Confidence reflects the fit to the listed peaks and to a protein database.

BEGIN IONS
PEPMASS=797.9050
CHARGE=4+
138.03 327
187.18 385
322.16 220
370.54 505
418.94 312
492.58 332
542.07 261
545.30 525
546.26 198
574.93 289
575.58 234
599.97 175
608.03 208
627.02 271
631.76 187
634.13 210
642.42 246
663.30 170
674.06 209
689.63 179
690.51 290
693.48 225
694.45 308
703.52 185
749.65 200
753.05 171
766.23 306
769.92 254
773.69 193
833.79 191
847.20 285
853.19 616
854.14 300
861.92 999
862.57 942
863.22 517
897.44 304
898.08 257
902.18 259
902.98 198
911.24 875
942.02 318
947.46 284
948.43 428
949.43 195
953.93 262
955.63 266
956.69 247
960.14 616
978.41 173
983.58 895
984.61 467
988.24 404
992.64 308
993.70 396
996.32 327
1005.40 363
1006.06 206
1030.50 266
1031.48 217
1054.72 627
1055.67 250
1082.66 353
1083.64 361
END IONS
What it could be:
* LTSSRPPPFVNTAPQGGRKS(ph)PSRPNSSASK: likely, 70%
* LTSSRPPPFVNTAPQGGRKSPSRPNSSAS(ph)K: long shot, 20%
Taxon: Mus musculus | Observed mass: 3187.591 Da
What each peak is (best match):
- y16++, 862.57
- b9+, 983.58
- y17++, 911.24
- b5+, 545.30
- b7++, 370.54
- b9+ isotope, 984.61
- a2+, 187.18
- b10+, 1082.66
- b9++, 492.58
- b8++, 418.94
- y7+, 690.51
- y10+, 1030.50
- b10++, 542.07
- y14++, 769.92
- b6+, 642.42
- y16+++, 575.58
- y10+ isotope, 1031.48
- y17+++, 608.03
- y15-H3PO4++, 749.65
- b5+ isotope, 546.26
- parent-H3PO4++++, 773.69
- b21+++, 753.05
- y12++, 663.30

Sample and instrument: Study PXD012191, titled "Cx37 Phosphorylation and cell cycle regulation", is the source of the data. This one is from Mus musculus. Cx37 immunoprecipitated (anti-V5 or anti-Cx37), SDS-PAGE, Coomassie band excised, in-gel trypsin digestion, C18 desalting; nanoLC on 50 cm EASY-Spray C18, positive ESI, Orbitrap Fusion Lumos MS/MS. Recorded for this sample: strain: iRin37-WT (rat insulinoma cell line); material: cells, immunoprecipitated Cx37 gel band; genotype: doxycycline-inducible wild type Cx37; time: 24 h doxycycline induction; extract: Cx37 immunoprecipitation, in-gel trypsin digest. For these measurements the instrument was Orbitrap Fusion Lumos. Fragment tolerance: 0.5 m/z.